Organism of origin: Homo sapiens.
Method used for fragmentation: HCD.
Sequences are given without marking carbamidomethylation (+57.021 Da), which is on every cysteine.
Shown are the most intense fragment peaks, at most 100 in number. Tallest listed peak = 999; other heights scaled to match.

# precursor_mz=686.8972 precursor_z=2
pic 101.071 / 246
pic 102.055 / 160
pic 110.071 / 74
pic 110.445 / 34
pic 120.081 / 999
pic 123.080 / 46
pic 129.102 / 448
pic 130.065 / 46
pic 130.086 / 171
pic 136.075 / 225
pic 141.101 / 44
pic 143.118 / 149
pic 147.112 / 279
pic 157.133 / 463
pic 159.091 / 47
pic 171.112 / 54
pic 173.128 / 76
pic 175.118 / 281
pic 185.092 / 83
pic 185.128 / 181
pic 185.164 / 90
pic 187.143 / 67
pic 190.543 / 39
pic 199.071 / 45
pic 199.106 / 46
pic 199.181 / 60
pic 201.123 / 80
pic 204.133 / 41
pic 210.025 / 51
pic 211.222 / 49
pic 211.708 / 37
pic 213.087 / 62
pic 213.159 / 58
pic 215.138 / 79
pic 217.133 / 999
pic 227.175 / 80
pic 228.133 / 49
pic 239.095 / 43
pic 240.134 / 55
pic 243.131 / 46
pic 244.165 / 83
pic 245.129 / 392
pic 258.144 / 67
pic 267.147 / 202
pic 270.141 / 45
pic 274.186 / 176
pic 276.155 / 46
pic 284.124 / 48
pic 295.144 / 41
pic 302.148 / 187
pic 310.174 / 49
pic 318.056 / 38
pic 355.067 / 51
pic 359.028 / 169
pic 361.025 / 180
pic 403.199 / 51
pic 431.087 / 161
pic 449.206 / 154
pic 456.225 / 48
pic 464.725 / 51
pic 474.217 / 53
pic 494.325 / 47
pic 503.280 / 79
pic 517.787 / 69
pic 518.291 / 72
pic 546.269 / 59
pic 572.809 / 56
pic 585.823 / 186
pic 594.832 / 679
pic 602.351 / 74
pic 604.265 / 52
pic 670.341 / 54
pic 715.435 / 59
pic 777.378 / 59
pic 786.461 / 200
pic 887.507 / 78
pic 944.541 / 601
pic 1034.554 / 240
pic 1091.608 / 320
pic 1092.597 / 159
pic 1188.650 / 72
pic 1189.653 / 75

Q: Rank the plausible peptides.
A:
- AIPFGTALVNLEK | very high

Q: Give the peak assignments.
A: 120.08 immonium F | 594.83 y11(2+) | 944.54 y9 | 157.13 a2 | 129.10 y1-H2O | 1091.61 y10 | 147.11 y1 | 786.46 y7 | 302.15 int PFG | 585.82 y11-H2O(2+) | 185.13 b2 | 130.09 y1-NH3 | 102.06 immonium E | 503.28 y4 | 887.51 y8 | 1189.65 y11+i | 602.35 y5 | 1188.65 y11 | 258.14 y2-H2O | 715.44 y6 | 403.20 int PFGT | 276.16 y2

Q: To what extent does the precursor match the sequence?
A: Theory gives m/z 686.8954; the error is then +2.7 ppm.

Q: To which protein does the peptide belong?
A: Probable E3 ubiquitin-protein ligase HERC4 (HERC4, Q5GLZ8), residues 526 to 538.

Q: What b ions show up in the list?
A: b2.

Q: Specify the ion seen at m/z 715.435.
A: m/z 715.435 is assigned as y6, that is, the last 6 residues (LVNLEK), charge 1+.